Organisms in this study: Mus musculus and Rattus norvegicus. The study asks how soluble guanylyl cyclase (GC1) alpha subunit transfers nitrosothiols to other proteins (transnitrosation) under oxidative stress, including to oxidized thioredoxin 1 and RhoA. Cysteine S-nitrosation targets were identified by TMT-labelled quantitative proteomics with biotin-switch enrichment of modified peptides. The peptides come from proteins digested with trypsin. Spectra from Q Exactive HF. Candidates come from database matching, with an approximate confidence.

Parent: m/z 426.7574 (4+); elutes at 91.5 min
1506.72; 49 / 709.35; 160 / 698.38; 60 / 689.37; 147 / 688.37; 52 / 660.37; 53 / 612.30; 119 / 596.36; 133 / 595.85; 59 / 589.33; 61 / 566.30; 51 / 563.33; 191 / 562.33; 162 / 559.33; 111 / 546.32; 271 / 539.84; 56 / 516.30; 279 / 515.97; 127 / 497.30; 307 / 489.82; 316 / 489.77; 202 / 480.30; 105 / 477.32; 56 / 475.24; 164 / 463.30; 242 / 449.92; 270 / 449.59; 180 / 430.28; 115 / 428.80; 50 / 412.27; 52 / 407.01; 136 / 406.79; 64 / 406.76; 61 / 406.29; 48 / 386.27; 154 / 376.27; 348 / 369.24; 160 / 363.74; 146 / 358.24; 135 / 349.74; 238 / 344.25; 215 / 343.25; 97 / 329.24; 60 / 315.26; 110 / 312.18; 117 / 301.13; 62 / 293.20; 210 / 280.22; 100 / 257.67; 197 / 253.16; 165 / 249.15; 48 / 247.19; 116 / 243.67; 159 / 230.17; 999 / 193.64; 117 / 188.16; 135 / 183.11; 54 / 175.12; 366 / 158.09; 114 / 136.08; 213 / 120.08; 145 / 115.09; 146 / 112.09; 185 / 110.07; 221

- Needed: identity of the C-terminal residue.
  Lysine (K)

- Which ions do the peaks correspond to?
  376.27 is y1, 463.30 is y2, 612.30 is y3, 709.35 is y4, 489.77 is y6++, 546.32 is y7++, 595.85 is y8++, 386.27 is b1, 193.64 is b1++, 257.67 is b2++, 363.74 is b4++, 497.30 is b2-NH3, 249.15 is b2-NH3++, 596.36 is b3-NH3, 489.82 is b6-NH3++, 112.09 is imm R-NH3, 230.17 is cleaved tag

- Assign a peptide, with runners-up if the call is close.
  (tmt)-RQVLIRPC(mmts)SK(tmt)
Estimated confidence: 0.99
Lower-ranked matches: nothing close

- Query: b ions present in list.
  b1, b2 and b4.

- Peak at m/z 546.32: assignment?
  The peak at m/z 546.32 comes from y7++, that is, the last 7 residues (LIRPCSK), charge 2+.

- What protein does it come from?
  Small ribosomal subunit protein uS8 (Rps15a, P62245, Mus musculus), residues 23 to 32 (not unique: other genes encoding it, 5).

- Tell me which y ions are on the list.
  y1, y2, y3, y4, y6, y7 and y8.